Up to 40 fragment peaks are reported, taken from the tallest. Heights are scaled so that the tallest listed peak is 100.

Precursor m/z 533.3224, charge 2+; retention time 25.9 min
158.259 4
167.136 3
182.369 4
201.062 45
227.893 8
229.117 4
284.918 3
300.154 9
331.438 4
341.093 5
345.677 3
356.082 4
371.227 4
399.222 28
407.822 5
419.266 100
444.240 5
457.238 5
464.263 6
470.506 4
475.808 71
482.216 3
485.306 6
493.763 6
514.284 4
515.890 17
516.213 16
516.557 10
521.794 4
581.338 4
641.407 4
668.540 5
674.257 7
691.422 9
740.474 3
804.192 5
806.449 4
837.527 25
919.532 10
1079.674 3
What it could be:
- DLPVRPGAIK, probability 99%
Modifications: none
Elemental formula: C48H84N14O13
Calculated monoisotopic mass: 1064.6342 Da
Mass error: -3.7 ppm
Intensity explained: 50%
Cleavages seen: 7 of 9
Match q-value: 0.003
Neutral mass: 1064.630 Da
Peak annotations: 485.306 y(5), 641.407 y(6), 740.474 y(7), 837.527 y(8), 419.266 y(8)²⁺, 475.808 y(9)²⁺, 229.117 b(2), 581.338 b(5), 806.449 b(8), 919.532 b(9), 371.227 y(4)-NH3

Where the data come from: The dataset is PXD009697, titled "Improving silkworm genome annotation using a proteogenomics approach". The sample is from Bombyx mori. The digestion used trypsin. Instrument of acquisition: LTQ Orbitrap.